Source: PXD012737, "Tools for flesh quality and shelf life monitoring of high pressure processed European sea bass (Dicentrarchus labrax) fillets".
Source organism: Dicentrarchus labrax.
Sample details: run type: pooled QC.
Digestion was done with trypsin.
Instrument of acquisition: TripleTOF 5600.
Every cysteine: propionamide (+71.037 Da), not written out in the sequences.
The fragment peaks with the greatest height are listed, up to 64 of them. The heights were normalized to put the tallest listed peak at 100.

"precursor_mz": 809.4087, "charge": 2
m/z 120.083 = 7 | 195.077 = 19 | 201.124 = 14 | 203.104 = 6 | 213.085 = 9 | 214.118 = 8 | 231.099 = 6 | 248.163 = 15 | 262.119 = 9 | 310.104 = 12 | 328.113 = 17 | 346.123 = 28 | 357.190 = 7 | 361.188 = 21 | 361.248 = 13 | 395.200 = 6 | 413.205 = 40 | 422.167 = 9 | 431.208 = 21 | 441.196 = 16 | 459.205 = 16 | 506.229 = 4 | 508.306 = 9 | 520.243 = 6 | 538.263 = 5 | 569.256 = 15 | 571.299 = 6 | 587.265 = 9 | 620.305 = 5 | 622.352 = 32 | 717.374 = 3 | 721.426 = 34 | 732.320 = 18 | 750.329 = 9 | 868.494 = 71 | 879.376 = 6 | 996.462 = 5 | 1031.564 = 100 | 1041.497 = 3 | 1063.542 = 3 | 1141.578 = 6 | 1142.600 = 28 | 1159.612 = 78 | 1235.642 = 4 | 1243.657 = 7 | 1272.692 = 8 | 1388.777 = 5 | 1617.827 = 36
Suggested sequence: ETDIQYFVNFITK (0.99)
Mods: none
Explained intensity: 75%
Bond coverage: 10 of 12
From protein: Enoyl-CoA delta isomerase 1, mitochondrial (eci1, A0A8C4HH04)
Residues: 270-282
Order taken from the database: E1-T2, T12-K13
Ions assigned: F immonium = 120.08, a2 = 203.10, b2-H2O = 213.09, int(VN) = 214.12, b2 = 231.10, y2 = 248.16, int(NF) = 262.12, b3-H2O = 328.11, b3 = 346.12, int(FVN) = 361.19, y3 = 361.25, b4-H2O = 441.20, b4 = 459.21, y4 = 508.31, int(DIQY) = 520.24, int(QYFV) = 538.26, b5-H2O = 569.26, y9-H2O 2+ = 571.30, b5 = 587.27, y5 = 622.35, y6 = 721.43, b6-H2O = 732.32, b6 = 750.33, y7 = 868.49, b7-H2O = 879.38, b8 = 996.46, y8 = 1031.56, y9-NH3 = 1142.60, y9 = 1159.61, y10 = 1272.69